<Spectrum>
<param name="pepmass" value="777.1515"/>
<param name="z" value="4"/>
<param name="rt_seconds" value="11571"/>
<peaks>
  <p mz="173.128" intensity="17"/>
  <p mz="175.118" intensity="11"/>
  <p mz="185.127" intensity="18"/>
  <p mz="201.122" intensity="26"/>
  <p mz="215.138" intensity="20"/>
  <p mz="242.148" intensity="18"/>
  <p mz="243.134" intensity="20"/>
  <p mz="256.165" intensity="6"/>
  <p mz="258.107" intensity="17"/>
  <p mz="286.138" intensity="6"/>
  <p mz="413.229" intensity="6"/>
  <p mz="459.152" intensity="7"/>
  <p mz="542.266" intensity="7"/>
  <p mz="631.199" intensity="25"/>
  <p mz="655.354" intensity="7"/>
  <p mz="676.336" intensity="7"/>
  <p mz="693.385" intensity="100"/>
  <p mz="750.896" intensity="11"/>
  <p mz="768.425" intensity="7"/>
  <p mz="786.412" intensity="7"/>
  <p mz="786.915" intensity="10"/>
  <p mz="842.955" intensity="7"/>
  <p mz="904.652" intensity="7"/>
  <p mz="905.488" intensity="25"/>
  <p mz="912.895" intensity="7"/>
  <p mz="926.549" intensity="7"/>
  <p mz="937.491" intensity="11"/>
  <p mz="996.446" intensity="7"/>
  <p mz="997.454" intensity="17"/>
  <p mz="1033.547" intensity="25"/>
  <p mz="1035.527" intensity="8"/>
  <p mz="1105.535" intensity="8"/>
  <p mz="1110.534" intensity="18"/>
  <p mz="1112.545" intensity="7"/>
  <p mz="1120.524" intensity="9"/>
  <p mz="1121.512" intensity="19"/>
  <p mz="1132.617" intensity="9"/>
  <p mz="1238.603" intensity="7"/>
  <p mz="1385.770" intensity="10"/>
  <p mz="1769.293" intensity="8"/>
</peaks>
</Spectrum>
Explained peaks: y(1) (175.118) | y(3) (413.229) | y(4) (542.266) | y(5) (655.354) | y(6) (768.425) | y(7) (905.488) | y(8) (1033.547) | y(9) (1132.617) | y(12) (1385.770) | y(12) 2+ (693.385) | y(13) 2+ (750.896) | y(14) 2+ (786.412) | y(15) 2+ (842.955) | b(2) (185.127) | b(3) (256.165) | b(11) (1120.524) | internal-IS-CO (173.128) | internal-IS (201.122) | internal-TL (215.138) | internal-IE (243.134) | internal-LGD (286.138) | y(14) 2+ isotope (786.915)
Putative peptide: IAAAEYDTLGDISTLADPGVVQHLIETHR (prob. 0.99)
Formula: C136H217N37O46
Theoretical neutral mass: 3104.5778 Da
Share of listed intensity explained: 64%
Bonds covered: 15 of 28
Precursor neutral mass: 3104.577 Da

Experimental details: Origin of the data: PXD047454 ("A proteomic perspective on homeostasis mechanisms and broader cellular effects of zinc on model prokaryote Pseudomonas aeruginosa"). The sample originates from Pseudomonas aeruginosa PAO1. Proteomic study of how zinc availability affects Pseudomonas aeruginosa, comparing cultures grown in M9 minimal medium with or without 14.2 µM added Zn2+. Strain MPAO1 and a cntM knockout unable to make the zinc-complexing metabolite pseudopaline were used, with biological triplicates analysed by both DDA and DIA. Sample conditions: material: cells; medium: M9 minimal medium; time: 16 h (mid-log phase). Digestion protease: trypsin. What were the spectra measured on? Q Exactive.